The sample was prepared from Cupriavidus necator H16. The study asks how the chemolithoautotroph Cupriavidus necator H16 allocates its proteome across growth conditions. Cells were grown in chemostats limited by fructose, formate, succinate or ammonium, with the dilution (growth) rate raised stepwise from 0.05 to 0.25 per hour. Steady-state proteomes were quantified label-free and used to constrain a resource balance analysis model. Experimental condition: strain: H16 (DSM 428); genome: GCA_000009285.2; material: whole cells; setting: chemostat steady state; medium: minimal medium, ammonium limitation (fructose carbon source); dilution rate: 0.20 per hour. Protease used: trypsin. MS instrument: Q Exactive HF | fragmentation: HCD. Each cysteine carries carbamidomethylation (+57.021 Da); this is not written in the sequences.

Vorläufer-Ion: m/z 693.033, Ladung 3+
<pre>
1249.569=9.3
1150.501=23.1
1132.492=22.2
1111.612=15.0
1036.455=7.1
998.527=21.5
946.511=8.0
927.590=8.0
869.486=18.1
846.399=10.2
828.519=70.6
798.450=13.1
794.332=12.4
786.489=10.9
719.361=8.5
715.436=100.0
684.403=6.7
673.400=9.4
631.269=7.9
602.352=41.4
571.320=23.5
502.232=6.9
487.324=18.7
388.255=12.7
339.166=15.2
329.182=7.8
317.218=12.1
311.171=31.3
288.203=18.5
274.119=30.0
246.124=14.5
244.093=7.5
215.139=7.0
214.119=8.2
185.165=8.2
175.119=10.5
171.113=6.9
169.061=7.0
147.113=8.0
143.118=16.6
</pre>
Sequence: EGGIYKTDN(deam)GNVILDVAGLK (95%)
Residues the ladder does not order: E1-G3, I4-G10, G18-L19
Identified fragments: 143.118 [int. GI-CO] | 147.113 [y1+] | 169.061 [b2-H2O+] | 171.113 [int. GI] | 214.119 [int. NV] | 244.093 [b3+] | 317.218 [y3+] | 339.166 [b4-H2O+] | 388.255 [y4+] | 487.324 [y5+] | 502.232 [b5-H2O+] | 602.352 [y6+] | 715.436 [y7+] | 828.519 [y8+] | 846.399 [b8-H2O+] | 927.590 [y9+] | 1036.455 [b10+] | 1132.492 [b11-H2O+] | 1150.501 [b11+] | 1249.569 [b12+]